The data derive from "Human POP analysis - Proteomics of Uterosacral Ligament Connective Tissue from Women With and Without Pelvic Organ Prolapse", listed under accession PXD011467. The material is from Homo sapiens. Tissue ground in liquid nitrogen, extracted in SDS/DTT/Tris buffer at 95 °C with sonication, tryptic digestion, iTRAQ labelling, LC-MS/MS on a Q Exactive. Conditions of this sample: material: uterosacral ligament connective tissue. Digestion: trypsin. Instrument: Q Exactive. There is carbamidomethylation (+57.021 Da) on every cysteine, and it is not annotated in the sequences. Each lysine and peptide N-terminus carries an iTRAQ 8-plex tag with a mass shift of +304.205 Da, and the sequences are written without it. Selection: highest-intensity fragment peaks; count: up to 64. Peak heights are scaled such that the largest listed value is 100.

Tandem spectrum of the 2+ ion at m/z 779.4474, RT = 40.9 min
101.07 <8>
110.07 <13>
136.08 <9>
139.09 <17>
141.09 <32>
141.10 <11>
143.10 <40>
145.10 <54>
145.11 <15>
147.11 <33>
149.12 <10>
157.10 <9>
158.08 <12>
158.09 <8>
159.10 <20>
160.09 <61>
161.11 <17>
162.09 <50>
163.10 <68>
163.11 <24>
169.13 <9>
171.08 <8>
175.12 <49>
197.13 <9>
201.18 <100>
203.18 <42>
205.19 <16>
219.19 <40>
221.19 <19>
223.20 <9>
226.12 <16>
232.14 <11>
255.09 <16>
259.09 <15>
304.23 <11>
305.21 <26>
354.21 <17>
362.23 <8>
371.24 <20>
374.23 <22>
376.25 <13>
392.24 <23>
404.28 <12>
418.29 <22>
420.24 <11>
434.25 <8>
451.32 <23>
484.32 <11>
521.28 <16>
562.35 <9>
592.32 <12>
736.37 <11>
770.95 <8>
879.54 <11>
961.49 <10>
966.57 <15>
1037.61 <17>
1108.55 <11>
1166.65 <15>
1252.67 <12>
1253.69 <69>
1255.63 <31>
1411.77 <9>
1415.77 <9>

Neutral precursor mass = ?
1556.880 Da, from (m/z − 1.00728) × 2.

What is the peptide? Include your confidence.
* SEASGPQLLPVR, 99%

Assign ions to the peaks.
101.07 (Imm-Q) | 158.09 (y(1)-NH3) | 175.12 (y(1)) | 354.21 (y(3)-NH3) | 371.24 (y(3)) | 392.24 (b(1)) | 484.32 (y(4)) | 521.28 (b(2)) | 592.32 (b(3)) | 736.37 (b(5)) | 770.95 (p-NH3(2+)) | 879.54 (y(8)) | 961.49 (b(7)) | 966.57 (y(9)) | 1037.61 (y(10)) | 1166.65 (y(11))